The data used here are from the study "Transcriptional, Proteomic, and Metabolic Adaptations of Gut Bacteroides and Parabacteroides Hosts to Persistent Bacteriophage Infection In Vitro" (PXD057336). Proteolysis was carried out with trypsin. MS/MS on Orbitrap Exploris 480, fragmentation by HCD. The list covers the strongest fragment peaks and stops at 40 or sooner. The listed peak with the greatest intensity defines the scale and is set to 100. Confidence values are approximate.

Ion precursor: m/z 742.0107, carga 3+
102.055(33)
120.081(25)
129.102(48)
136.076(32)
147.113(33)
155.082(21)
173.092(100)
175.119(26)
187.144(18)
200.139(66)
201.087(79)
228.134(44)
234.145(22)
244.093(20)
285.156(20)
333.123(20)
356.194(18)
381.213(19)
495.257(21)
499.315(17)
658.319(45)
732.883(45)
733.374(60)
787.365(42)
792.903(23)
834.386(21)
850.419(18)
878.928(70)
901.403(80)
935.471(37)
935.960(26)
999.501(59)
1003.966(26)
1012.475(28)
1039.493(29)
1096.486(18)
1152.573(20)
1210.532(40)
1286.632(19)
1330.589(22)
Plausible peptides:
1. AEENISHLSDNLNEYNFSK: 0.99
PTMs: none
Monoisotopic mass: 2223.0080 Da
Error: +1.0 ppm
Matched intensity: 61%
Neutral mass: 2223.010 Da
Fragment ions:
  102.055 imm. E
  120.081 imm. F
  129.102 y1-H2O
  136.076 imm. Y
  147.113 y1
  173.092 a2
  200.139 internal-NI-CO
  201.087 b2
  228.134 internal-NI
  234.145 y2
  244.093 internal-EN
  381.213 y3
  495.257 y4
  658.319 y5
  787.365 y6
  834.386 y14++
  901.403 y7
  1003.966 y17-NH3++
  1012.475 y17++
  1096.486 b10
  1210.532 b11
  1330.589 y11